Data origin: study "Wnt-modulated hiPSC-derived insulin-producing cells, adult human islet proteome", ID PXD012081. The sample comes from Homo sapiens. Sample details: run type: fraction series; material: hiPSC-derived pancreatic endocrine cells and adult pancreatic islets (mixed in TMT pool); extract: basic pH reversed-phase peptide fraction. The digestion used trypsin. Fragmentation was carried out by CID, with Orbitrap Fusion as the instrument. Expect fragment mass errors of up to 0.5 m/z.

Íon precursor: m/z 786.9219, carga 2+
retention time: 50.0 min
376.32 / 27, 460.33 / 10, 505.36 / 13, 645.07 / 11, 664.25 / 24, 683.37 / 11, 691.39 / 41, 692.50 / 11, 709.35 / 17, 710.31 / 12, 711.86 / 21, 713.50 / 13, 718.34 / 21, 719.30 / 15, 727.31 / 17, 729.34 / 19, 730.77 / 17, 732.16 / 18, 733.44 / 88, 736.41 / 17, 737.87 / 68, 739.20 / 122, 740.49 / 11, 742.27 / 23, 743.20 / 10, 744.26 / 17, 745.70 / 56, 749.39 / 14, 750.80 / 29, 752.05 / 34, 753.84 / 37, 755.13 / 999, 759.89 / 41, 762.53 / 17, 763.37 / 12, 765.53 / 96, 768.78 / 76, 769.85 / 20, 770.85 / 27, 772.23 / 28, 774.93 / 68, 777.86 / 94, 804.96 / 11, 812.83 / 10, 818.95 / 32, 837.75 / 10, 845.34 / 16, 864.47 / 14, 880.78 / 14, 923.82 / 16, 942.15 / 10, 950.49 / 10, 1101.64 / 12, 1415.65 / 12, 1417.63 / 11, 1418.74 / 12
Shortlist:
* [+229.1629]-AFSEISGM[+15.9949]EK[+229.1629], probability 90%
Error: +1.4 ppm
Matched intensity: 8%
Bond coverage: 2 of 9
Species: Homo sapiens
Observed mass: 1571.829 Da
What each peak is: y1 376.32, b4 664.25, y4-18 691.39, y4-18 isotope 692.50, prec-18(2+) 777.86